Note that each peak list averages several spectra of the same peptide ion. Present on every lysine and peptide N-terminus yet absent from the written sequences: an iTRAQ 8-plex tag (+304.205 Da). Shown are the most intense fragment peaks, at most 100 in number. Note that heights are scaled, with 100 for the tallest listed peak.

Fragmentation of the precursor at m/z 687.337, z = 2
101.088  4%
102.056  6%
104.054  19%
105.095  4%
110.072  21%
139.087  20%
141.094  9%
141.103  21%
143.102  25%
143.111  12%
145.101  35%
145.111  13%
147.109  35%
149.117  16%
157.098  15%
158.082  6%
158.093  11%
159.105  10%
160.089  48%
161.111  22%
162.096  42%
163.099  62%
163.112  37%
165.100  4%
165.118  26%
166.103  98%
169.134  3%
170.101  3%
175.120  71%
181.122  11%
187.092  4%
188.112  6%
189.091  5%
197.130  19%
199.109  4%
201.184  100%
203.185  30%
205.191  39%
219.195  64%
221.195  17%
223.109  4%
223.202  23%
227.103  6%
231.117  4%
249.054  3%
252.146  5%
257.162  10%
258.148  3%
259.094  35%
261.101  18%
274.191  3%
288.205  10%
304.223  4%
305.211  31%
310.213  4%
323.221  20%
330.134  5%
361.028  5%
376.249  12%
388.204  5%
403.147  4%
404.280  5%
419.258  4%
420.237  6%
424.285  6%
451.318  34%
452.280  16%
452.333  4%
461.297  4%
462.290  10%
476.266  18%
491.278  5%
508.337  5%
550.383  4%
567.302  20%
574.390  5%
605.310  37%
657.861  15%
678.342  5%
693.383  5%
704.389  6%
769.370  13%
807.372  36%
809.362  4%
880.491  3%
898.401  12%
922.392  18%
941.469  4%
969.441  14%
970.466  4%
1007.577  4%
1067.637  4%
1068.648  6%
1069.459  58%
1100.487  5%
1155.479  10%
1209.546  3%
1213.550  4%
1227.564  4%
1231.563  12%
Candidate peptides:
  FDSDEAMVR - secure, 99%
PTMs: only the fixed ones; Elemental formula: C51[13C]7H92N15[15N]O20S; Calculated monoisotopic mass: 1372.6600 Da; Bond coverage: 7 of 8; Protein: Chaperone protein ClpB (clpB, P63284); Position in protein: 623-631; Protein's organism: Escherichia coli
Peak identities:
* 175.120 = y1
* 274.191 = y2
* 476.266 = y4
* 605.310 = y5
* 807.372 = y7
* 922.392 = y8
* 452.280 = b1
* 567.302 = b2
* 769.370 = b4
* 898.401 = b5
* 969.441 = b6
* 1100.487 = b7
* 158.093 = y1-NH3
* 257.162 = y2-NH3
* 388.204 = y3-NH3
* 424.285 = a1
* 678.342 = prec-H2O++
* 102.056 = E immonium
* 104.054 = M immonium
* 305.211 = cleaved tag

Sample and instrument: The sample under study is from Escherichia coli. Fragmented by HCD.